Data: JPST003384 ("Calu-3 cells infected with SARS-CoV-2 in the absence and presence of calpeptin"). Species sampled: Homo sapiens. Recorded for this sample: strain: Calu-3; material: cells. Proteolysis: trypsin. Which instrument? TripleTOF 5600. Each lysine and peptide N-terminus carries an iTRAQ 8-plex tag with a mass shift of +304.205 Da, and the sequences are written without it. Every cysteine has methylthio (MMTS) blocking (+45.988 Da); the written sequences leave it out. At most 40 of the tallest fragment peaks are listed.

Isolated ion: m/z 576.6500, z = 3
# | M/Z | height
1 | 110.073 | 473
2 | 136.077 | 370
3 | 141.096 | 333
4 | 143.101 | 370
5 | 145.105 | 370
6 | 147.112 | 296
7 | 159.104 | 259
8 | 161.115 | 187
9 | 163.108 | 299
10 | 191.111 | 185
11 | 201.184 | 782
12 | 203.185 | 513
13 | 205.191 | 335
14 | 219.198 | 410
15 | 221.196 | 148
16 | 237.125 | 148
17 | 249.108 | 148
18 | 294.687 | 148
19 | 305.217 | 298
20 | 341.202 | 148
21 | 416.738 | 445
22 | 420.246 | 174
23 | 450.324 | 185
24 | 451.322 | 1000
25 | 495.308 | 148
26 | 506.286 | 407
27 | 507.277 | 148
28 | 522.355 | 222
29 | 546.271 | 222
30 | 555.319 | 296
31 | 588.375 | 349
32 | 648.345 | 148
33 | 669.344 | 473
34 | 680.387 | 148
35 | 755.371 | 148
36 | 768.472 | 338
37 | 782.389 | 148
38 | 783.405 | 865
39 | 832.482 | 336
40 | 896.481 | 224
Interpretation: SNYNLPM(+15.99)HK, 99%
PTMs: oxidation on M7
Chemical formula: C62[13C]14H122N20[15N]2O21S
Calculated monoisotopic mass: 1726.9286 Da
Precursor error: -0.2 ppm
Bonds covered: 6 of 8
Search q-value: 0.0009
Protein's organism: Homo sapiens
Measured neutral mass: 1726.928 Da
Order taken from the database: S1-N2, P6-M7
Fragment annotation:
m/z 451.322: y1 +K
m/z 588.375: y2 +H
m/z 294.687: y2++
m/z 832.482: y4 +PM(+15.99)
m/z 416.738: y4++
m/z 506.286: b2 +SN
m/z 669.344: b3 +Y
m/z 783.405: b4 +N
m/z 896.481: b5 +L
m/z 768.472: y4-CH4SO
m/z 555.319: p-CH4SO+++
m/z 110.073: immonium H
m/z 136.077: immonium Y
m/z 305.217: tag ion